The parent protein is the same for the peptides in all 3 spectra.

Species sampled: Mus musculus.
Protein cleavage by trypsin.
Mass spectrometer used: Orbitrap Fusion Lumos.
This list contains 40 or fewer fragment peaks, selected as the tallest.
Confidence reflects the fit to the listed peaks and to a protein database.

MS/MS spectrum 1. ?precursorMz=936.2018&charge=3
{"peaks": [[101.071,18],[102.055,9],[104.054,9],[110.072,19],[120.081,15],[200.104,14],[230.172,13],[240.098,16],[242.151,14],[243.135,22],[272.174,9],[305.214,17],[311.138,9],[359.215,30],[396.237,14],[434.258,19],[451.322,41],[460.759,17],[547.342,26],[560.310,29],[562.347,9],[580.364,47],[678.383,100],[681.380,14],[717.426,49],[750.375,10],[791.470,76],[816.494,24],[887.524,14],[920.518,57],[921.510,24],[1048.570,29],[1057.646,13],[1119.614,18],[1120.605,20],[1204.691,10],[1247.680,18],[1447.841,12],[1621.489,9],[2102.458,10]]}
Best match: (tmtpro)-ELMLEQAQILEFGLAVHEK(tmtpro) [99%]
Ion assignments: 451.322 y1 +K(tmtpro), 580.364 y2 +E, 717.426 y3 +H, 359.215 y3++, 816.494 y4 +V, 887.524 y5 +A, 1057.646 y7 +GL, 434.258 b1 +(tmtpro)-E, 547.342 b2 +L, 678.383 b3 +M, 791.470 b4 +L, 920.518 b5 +E, 1048.570 b6 +Q, 1119.614 b7 +A, 1247.680 b8 +Q, 562.347 y2-H2O, 200.104 int QA, 242.151 int QI, 243.135 int LE, 101.071 imm. Q, 102.055 imm. E, 104.054 imm. M, 110.072 imm. H, 120.081 imm. F, 305.214 whole tag

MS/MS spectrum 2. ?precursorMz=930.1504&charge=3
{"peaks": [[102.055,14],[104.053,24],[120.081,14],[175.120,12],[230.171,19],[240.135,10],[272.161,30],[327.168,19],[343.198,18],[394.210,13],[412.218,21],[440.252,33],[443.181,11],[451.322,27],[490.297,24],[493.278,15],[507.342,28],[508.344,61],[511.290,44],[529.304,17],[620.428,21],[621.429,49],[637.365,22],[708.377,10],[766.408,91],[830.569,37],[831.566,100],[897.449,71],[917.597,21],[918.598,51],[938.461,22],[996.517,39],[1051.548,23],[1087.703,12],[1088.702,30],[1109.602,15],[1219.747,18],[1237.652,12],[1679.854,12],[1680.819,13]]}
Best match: (tmtpro)-GQFEMVIPTEDSVITEMTSTLR [90%]
Ion assignments: 175.120 y1 +R, 708.377 y6, 938.461 y8 +TE, 1051.548 y9 +I, 1237.652 y11 +SV, 490.297 b2 +(tmtpro)-GQ, 637.365 b3 +F, 766.408 b4 +E, 897.449 b5 +M, 996.517 b6 +V, 1109.602 b7 +I, 443.181 int PTED, 102.055 imm. E, 104.053 imm. M, 120.081 imm. F

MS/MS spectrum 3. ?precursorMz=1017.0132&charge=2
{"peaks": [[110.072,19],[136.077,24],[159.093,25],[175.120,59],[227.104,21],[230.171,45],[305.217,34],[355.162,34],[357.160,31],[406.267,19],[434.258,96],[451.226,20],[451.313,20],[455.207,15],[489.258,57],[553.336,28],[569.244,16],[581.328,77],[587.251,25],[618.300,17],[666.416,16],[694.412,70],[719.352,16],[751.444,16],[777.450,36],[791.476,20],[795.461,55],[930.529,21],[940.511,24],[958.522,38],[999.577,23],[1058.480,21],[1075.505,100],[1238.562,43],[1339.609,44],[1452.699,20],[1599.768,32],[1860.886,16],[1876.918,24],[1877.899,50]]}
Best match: (tmtpro)-EFLTYPMQTEWQR [99%]
Ion assignments: 175.120 y1 +R, 489.258 y3 +WQ, 618.300 y4 +E, 719.352 y5 +T, 1075.505 y8 +PMQ, 1238.562 y9 +Y, 1339.609 y10 +T, 1452.699 y11 +L, 1599.768 y12 +F, 434.258 b1 +(tmtpro)-E, 581.328 b2 +F, 694.412 b3 +L, 795.461 b4 +T, 958.522 b5 +Y, 1058.480 y8-NH3, 777.450 b4-H2O, 940.511 b5-H2O, 406.267 a1, 553.336 a2, 666.416 a3, 930.529 a5, 357.160 int PMQ, 587.251 int PMQTE, 136.077 imm. Y, 159.093 imm. W, 305.217 whole tag

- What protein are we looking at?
  Dedicator of cytokinesis protein 4 (Dock4, P59764).